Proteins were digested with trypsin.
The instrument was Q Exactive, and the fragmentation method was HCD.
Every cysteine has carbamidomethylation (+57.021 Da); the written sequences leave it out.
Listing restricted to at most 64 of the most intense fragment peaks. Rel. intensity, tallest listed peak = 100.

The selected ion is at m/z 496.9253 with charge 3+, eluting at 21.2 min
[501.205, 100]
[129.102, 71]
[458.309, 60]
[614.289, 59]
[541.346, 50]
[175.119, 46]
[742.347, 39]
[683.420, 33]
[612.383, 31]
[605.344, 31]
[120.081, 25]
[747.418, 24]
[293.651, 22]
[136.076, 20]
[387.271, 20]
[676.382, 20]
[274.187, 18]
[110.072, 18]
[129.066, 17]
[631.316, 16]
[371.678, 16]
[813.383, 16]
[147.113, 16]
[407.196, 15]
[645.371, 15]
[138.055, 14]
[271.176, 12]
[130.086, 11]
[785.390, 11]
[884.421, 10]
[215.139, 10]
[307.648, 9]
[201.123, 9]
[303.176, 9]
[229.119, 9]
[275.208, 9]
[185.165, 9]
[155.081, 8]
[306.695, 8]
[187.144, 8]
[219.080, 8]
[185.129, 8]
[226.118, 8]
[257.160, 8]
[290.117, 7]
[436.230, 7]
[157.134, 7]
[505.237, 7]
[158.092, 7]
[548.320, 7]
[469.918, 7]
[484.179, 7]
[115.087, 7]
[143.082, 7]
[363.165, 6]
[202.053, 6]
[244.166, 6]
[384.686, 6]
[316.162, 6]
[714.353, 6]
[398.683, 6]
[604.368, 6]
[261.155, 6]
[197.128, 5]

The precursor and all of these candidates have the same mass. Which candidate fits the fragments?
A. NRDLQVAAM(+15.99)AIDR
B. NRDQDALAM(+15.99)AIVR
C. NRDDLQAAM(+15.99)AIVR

Pick C, NRDDLQAAM(+15.99)AIVR. In terms of matched b and y ions, the counts are 1 for A, 10 for B and 16 for C.

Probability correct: 99%
Peaks accounted for: AA-CO internal (115.087); AA internal (143.082); AI-CO internal (157.134); y1-NH3 (158.092); y1 (175.119); AI internal (185.129); DL-CO internal (201.123); AM(+15.99) internal (219.080); DL internal (229.119); y2-NH3 (257.160); y5-CH4SO++ (271.176); y2 (274.187); AAM(+15.99) internal (290.117); y5++ (303.176); b5++ (307.648); b6-NH3++ (363.165); b6++ (371.678); y3 (387.271); b7-NH3++ (398.683); b7++ (407.196); y4 (458.309); b4-NH3 (484.179); b4 (501.205); y5-CH4SO (541.346); y5 (605.344); y6-CH4SO (612.383); b5 (614.289); y6 (676.382); y7-CH4SO (683.420); a6 (714.353); b6 (742.347); y7 (747.418); a7 (785.390); b7 (813.383); b8 (884.421)